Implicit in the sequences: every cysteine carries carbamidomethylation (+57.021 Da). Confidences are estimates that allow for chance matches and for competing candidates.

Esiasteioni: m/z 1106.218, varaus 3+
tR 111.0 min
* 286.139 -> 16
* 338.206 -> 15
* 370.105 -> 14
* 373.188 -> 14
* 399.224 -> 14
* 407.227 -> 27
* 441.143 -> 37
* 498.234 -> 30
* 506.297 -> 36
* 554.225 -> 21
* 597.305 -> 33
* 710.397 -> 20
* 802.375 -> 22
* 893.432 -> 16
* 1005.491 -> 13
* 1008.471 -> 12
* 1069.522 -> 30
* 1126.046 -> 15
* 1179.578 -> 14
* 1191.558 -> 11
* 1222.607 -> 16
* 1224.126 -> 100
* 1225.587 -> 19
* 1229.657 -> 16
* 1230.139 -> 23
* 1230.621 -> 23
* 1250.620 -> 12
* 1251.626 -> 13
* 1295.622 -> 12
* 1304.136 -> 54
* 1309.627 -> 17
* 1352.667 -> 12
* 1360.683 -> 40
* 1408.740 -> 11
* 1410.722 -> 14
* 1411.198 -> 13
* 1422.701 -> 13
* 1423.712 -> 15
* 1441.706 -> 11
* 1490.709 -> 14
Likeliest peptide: (pyro)-QLICVLCPVIGAHQGHQLSTLDEAFEELR (prob. 90%)
Assignments: 1224.126 = y22 2+, 1304.136 = y23 2+, 1360.683 = y24 2+, 597.305 = b5, 1069.522 = y19 2+, 498.234 = b4, 710.397 = b6, 1309.627 = y11, 893.432 = y7, 1222.607 = y10, 1423.712 = y12 13C, 1126.046 = y20 2+, 338.206 = b3, 373.188 = internal-ICV, 1005.491 = y17 2+, 1422.701 = y12, 1008.471 = y8, 1295.622 = y23-NH3 2+, 1441.706 = b26-H2O 2+

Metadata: The sample analysed here came from Homo sapiens. The sample: strain: NB4; material: cells; medium: RPMI-1640; method: label-free nanoLC-MS/MS, Q Exactive, Top10 HCD. The proteins were cleaved with trypsin. Frag. method: HCD.